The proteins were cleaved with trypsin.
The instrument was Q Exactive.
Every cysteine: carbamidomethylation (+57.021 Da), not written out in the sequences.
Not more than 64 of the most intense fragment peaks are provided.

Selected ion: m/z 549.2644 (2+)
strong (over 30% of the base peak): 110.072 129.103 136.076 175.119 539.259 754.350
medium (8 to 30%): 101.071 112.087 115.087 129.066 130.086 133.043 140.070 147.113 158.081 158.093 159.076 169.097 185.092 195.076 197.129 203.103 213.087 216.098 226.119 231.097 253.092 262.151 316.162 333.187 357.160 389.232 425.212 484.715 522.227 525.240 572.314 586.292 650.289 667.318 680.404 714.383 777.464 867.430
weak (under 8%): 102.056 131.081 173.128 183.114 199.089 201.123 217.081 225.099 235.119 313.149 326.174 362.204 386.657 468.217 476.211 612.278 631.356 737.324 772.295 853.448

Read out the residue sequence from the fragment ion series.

Precursor at m/z 549.2644 and 2+, hence neutral mass 1096.514 Da.

For the y series, read from the C-terminus and start from water plus a proton (19.018):
y1 175.119: +156.101 = R
y2 262.151: +87.032 = S
y3 425.212: +163.061 = Y
y4 539.259: +114.047 = N
y5 667.318: +128.059 = Q
y6 754.350: +87.032 = S
y7 867.430: +113.080 = L/I
The whole peptide (MH+) lies 230.09 above the last y ion, matching maybe E + T, or M + V; order not shown

Result: (230.09 Da)LSQNYSR, incomplete where a mass is shown. L is written for L/I.

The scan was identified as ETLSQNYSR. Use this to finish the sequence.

230.09: ET, 230.090 by calculation
Whole peptide: calculated 1096.515 Da, measured 1096.514.

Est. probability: 0.99
Explained peaks: 175.119: y1 +R | 262.151: y2 +S | 425.212: y3 +Y | 539.259: y4 +N | 667.318: y5 +Q | 754.350: y6 +S | 867.430: y7 +L | 231.097: b2 +ET | 158.093: y1-NH3 | 522.227: y4-NH3 | 650.289: y5-NH3 | 737.324: y6-NH3 | 213.087: b2-H2O | 326.174: b3-H2O | 102.056: a1 | 203.103: a2 | 173.128: int. LS-CO | 183.114: int. LS-H2O | 201.123: int. LS | 216.098: int. SQ | 101.071: Imm-Q | 112.087: Imm-R-NH3 | 136.076: Imm-Y